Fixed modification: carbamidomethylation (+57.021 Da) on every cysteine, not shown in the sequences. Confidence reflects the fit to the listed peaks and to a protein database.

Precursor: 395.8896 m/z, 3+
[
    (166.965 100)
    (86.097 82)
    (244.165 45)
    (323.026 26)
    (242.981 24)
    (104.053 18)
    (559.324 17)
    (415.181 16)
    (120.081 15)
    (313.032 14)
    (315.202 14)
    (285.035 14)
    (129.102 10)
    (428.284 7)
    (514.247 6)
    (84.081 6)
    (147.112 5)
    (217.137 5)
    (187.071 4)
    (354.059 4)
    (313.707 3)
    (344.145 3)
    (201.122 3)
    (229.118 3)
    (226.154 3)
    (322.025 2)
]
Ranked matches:
1. ADLDVIMIAPK, probability 0.99
Molecular formula: C53H92N12O16S; Theoretical neutral mass: 1184.6475 Da; Cleavages seen: 8 of 10; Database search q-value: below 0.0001; Protein match: Ketol-acid reductoisomerase (NADP(+)) (ilvC, Q88DZ0); Taxon: Pseudomonas putida; Order not fixed by the main ion series: A1-D2, L3-D4
Peak annotations: [(84.081, "immonium K-NH3"), (86.097, "immonium L/I"), (104.053, "immonium M"), (129.102, "y1-H2O"), (147.112, "y1"), (187.071, "b2"), (201.122, "internal DL-CO"), (226.154, "y2-H2O"), (229.118, "internal DL"), (244.165, "y2"), (315.202, "y3"), (344.145, "internal DLD"), (415.181, "b4"), (428.284, "y4"), (514.247, "b5"), (559.324, "y5")]

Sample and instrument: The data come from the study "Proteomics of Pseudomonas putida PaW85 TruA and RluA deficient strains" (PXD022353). The analysed material came from Pseudomonas putida KT2440. Sample details: strain: PaW85 (KT2440 isogenic); material: whole cells; genotype: rluA deletion; medium: M9 glucose + casamino acids; time: mid-log phase. Digestion: trypsin. The instrument in this experiment was LTQ Orbitrap XL.